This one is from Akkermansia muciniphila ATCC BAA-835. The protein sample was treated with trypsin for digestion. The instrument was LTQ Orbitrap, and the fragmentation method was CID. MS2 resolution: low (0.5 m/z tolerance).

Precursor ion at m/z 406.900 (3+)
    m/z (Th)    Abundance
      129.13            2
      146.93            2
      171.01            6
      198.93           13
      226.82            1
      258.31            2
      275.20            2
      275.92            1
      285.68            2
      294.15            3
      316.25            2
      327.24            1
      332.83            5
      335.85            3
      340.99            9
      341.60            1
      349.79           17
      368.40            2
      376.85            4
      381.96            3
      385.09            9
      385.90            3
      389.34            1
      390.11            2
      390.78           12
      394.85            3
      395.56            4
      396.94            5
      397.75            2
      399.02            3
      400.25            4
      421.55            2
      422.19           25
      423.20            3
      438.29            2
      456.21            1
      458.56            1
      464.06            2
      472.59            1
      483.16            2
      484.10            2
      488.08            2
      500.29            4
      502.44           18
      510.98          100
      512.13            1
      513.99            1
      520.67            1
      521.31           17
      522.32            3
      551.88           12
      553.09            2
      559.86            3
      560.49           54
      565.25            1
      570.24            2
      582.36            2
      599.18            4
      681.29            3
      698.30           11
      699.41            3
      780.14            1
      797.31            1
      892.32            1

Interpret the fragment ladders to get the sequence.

Since the precursor at m/z 406.900 has charge 3+, its neutral mass is 1217.678 Da.

y series, reading in from the C-terminus, initial value water plus a proton (19.018):
y2 275.20: +256.18 = possibly K/Q + K/Q
y3 422.19: +146.99 = F
y4 521.31: +99.12 = V
Difference between MH+ and the last y ion: 697.38 = an unread stretch

With a proton (1.007) as the starting point, the b ladder from the N-terminus reads:
b2 198.93: +197.92 = a gap that may be P + T, or V + V (this step gives no order)
b? 698.30: +499.37 = an unread stretch

Sequence with mass gaps: [197.92 Da][499.37 Da]VF[256.18 Da].

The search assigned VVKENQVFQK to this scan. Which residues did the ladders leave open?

Gap 197.92 -> VV (198.137)
Gap 499.37 -> KENQ (499.239)
Gap 256.18 -> QK (256.154)
Its calculated mass is 1217.677 Da, and the precursor gives 1217.678.

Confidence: 0.99
Ion assignments: y2 275.20 | y3 422.19 | y4 521.31 | y8(2+) 510.98 | y9(2+) 560.49 | b2 198.93 | b6 698.30 | b6(2+) 349.79 | b6-NH3 681.29 | a2 171.01 | y8(3+) or b6-H2O(2+) 340.99 | y3 13C 423.20 | y4 13C 522.32 | b6 13C 699.41